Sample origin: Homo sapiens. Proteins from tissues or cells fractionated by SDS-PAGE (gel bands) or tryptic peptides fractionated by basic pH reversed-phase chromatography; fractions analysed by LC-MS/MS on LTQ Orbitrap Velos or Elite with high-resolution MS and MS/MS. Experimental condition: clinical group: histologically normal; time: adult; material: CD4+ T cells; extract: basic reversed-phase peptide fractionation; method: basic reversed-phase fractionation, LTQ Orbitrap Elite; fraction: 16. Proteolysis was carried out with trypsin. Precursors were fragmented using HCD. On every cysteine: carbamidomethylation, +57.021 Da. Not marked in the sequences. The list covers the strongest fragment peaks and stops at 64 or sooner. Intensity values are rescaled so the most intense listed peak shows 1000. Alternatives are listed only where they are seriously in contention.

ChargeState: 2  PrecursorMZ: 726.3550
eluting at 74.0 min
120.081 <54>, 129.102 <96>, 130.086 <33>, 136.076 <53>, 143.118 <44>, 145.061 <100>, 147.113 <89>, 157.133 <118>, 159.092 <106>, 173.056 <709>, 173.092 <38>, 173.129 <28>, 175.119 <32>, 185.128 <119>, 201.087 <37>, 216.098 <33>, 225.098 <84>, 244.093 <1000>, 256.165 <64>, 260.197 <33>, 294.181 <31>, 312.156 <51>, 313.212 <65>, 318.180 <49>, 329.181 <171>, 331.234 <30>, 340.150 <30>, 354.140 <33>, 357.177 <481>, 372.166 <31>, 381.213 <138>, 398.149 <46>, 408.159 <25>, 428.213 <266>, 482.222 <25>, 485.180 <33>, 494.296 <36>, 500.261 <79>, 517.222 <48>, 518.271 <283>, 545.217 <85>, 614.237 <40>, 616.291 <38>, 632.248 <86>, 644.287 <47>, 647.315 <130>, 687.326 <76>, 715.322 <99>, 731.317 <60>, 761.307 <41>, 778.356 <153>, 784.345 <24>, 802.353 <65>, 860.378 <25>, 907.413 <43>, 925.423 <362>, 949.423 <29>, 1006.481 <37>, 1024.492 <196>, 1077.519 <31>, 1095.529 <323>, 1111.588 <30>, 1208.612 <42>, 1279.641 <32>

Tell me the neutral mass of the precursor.
The calculation (m/z − 1.00728) × 2 returns 1450.695 Da.

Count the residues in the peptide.
Length: 12 residues.

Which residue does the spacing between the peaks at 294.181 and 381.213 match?
It works out to 87.032, which fits serine (S) (residue mass 87.032).

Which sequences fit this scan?
* [Carbamyl]-EAIAVFMEHSFK, probability 99%

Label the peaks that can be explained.
147.113 is y1 +K | 294.181 is y2 +F | 381.213 is y3 +S | 518.271 is y4 +H | 647.315 is y5 +E | 778.356 is y6 +M | 925.423 is y7 +F | 1024.492 is y8 +V | 1095.529 is y9 +A | 1208.612 is y10 +I | 1279.641 is y11 +A | 173.056 is b1 +[Carbamyl]-E | 244.093 is b2 +A | 357.177 is b3 +I | 428.213 is b4 +A | 129.102 is y1-H2O | 130.086 is y1-NH3 | 500.261 is y4-H2O | 907.413 is y7-H2O | 1006.481 is y8-H2O | 1077.519 is y9-H2O | 145.061 is a1 | 216.098 is a2 | 329.181 is a3 | 157.133 is int AI-CO | 185.128 is int AI | 225.098 is int HS | 256.165 is int AIA | 318.180 is int AVF | 354.140 is int EHS | 372.166 is int HSF | 398.149 is int MEH | 408.159 is int FME | 485.180 is int MEHS | 545.217 is int FMEH | 120.081 is Imm-F

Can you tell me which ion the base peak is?
Identity of m/z 244.093: b2 - the first 2 residues (EA), charge 1+.